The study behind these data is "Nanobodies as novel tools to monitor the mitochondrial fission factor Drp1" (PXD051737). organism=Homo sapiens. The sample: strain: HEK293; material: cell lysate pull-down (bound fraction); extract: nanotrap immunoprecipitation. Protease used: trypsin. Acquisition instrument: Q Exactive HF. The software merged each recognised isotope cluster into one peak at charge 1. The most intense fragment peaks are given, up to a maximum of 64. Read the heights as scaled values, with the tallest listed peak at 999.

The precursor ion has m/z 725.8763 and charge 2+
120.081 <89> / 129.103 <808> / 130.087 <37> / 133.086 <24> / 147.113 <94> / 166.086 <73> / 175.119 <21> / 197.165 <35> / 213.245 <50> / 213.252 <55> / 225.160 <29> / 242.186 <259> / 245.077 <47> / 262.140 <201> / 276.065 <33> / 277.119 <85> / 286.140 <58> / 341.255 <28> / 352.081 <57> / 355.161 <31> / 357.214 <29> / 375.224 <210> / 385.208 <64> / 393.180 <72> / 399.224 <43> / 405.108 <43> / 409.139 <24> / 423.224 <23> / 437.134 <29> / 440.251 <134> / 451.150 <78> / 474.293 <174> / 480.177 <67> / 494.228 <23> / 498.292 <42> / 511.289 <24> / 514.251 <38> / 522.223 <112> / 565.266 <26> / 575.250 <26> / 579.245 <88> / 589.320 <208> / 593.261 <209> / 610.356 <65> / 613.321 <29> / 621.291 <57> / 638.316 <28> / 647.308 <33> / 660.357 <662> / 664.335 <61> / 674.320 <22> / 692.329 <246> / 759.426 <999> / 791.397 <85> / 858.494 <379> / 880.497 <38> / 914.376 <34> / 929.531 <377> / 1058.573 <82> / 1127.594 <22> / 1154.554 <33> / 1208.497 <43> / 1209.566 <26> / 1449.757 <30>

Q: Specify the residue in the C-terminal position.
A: Lysine, symbol K.

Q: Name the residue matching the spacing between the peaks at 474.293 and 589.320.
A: Observed 115.027, residue mass 115.027, matched to aspartate (D).

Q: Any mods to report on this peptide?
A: Yes, this peptide has trioxidation on C3.

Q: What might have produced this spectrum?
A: LKC(+47.98)EAVVADVLDK (confidence 90%)

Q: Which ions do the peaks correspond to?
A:
759.43 y7
129.10 y1-H2O
660.36 y6
858.49 y8
929.53 y9
242.19 b2
692.33 b6
375.22 y3
593.26 b5
589.32 y5
262.14 y2
474.29 y4
522.22 b4
147.11 y1
791.40 b7
1058.57 y10
451.15 int(C(+47.98)EAV)
393.18 b3
480.18 int(KC(+47.98)EA)
385.21 int(VVAD)
664.34 a6
286.14 int(VAD)
352.08 int(C(+47.98)EA)
399.22 int(EAVV)
130.09 y1-NH3
357.21 y3-H2O
225.16 b2-NH3
575.25 b5-H2O
1209.57 y11
565.27 a5
409.14 int(KC(+47.98)E)
494.23 a4
674.32 b6-H2O

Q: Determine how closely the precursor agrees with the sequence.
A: Referenced to the computed m/z of 725.8765, the error is -0.3 ppm.